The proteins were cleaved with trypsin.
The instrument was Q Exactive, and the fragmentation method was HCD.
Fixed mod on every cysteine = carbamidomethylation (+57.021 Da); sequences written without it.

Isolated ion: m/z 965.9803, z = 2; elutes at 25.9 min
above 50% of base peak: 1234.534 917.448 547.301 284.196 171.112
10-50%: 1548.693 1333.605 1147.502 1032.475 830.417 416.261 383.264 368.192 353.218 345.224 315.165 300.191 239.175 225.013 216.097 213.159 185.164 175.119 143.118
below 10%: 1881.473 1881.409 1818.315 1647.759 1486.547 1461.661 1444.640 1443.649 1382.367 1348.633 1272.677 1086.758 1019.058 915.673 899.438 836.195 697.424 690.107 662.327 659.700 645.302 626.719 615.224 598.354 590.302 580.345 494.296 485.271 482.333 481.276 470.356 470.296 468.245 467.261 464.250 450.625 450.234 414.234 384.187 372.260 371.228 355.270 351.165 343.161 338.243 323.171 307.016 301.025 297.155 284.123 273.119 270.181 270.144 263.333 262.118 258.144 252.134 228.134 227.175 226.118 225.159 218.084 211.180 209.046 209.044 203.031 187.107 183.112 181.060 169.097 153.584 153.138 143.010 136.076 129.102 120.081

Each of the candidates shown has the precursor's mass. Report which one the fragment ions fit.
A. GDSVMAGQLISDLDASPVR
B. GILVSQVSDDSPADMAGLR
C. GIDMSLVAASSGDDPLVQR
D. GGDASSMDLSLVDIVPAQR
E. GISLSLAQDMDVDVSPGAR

B (GILVSQVSDDSPADMAGLR).

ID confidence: 99%
Annotation: 175.119 [y_1], 345.224 [y_3], 416.261 [y_4], 547.301 [y_5], 662.327 [y_6], 830.417 [y_8], 917.448 [y_9], 1032.475 [y_10], 1147.502 [y_11], 1234.534 [y_12], 1333.605 [y_13], 1461.661 [y_14], 1548.693 [y_15], 1647.759 [y_16], 171.112 [b_2], 284.196 [b_3], 383.264 [b_4], 470.296 [b_5], 598.354 [b_6], 697.424 [b_7], 645.302 [y_6-17], 899.438 [y_9-18], 1443.649 [y_14-18], 1444.640 [y_14-17], 580.345 [b_6-18], 143.118 [a_2], 355.270 [a_4], 169.097 [PA internal], 185.164 [LV-28 internal], 187.107 [VS internal], 213.159 [LV internal], 216.097 [SQ internal], 227.175 [IL internal], 228.134 [QV internal], 284.123 [PAD internal], 297.155 [VSQ-18 internal], 300.191 [LVS internal], 315.165 [VSQ internal], 414.234 [VSQV internal]